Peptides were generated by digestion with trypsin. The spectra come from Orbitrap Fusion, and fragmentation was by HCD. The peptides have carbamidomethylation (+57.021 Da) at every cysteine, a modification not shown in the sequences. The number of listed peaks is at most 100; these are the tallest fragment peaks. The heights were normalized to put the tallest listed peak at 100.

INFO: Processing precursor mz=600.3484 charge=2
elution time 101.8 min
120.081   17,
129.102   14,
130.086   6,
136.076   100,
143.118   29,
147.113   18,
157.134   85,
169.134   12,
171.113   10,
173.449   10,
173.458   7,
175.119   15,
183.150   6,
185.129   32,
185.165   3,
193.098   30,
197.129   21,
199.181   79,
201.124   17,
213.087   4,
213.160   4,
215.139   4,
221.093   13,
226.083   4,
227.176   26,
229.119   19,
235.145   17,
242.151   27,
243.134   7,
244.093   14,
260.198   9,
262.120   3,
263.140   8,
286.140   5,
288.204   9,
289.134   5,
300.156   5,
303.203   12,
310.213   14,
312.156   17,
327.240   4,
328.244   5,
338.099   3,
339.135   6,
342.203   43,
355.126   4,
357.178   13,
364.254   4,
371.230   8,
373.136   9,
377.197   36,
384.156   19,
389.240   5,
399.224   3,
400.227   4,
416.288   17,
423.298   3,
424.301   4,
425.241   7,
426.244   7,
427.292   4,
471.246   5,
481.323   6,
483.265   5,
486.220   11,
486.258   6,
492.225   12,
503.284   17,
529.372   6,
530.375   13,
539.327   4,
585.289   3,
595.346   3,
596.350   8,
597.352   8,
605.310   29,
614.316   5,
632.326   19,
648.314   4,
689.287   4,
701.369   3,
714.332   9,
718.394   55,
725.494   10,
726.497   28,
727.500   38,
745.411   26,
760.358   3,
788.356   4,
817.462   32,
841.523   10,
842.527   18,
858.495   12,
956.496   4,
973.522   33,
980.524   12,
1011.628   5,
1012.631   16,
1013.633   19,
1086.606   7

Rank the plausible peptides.
LLDILENELK
Confidence: very high
Alternative assignments: none in contention

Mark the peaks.
129.10 (y1-H2O), 130.09 (y1-NH3), 147.11 (y1), 199.18 (a2), 227.18 (b2), 260.20 (y2), 342.20 (b3), 355.13 (int. ENE-H2O), 357.18 (int. LEN), 371.23 (y3-H2O), 373.14 (int. ENE), 389.24 (y3), 471.25 (int. DILE), 486.22 (int. LENE), 486.26 (y4-NH3), 503.28 (y4), 614.32 (y5-H2O), 632.33 (y5), 745.41 (y6), 858.50 (y7), 956.50 (y8-NH3), 973.52 (y8), 1086.61 (y9)

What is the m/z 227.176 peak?
m/z 227.176 is b2: the first 2 residues (LL), charge 1+.